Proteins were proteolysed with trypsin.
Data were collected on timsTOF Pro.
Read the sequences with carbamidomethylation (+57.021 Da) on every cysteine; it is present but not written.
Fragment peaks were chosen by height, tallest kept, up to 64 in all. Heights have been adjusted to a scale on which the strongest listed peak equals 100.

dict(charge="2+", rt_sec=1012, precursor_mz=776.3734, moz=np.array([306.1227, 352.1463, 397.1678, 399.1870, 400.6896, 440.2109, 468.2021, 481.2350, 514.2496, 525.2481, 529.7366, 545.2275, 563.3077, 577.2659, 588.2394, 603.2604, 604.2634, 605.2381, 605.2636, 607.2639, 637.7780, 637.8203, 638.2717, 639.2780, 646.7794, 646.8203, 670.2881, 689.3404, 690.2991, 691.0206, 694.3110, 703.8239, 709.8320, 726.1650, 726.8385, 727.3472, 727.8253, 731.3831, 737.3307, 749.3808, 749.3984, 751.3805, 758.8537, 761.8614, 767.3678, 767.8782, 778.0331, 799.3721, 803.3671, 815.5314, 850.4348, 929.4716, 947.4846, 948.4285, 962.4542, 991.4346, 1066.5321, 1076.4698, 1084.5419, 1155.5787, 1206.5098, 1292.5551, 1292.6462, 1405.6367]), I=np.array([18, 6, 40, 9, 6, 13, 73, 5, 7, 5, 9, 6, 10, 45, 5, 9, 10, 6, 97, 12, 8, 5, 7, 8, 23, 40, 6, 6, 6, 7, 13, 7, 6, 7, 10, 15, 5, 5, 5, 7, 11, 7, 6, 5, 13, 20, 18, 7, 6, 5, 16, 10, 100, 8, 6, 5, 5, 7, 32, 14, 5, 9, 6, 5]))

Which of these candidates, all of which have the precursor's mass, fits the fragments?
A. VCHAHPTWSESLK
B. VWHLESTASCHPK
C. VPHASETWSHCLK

The answer is A.

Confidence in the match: near certain, 99%
Matched peaks:
  563.3077 y5+
  749.3808 y6+
  850.4348 y7+
  947.4846 y8+
  1084.5419 y9+
  1155.5787 y10+
  1292.6462 y11+
  646.8203 y11++
  726.8385 y12++
  397.1678 b3+
  468.2021 b4+
  605.2636 b5+
  803.3671 b7+
  1076.4698 b9+
  603.2604 b10++
  1292.5551 b11+
  646.7794 b11++
  1405.6367 b12+
  731.3831 y6-H2O+
  929.4716 y8-H2O+
  1066.5321 y9-H2O+
  637.8203 y11-H2O++
  529.7366 b9-H2O++
  637.7780 b11-H2O++
  694.3110 b12-H2O++
  440.2109 a4+
  577.2659 a5+
  767.3678 precursor-H2O++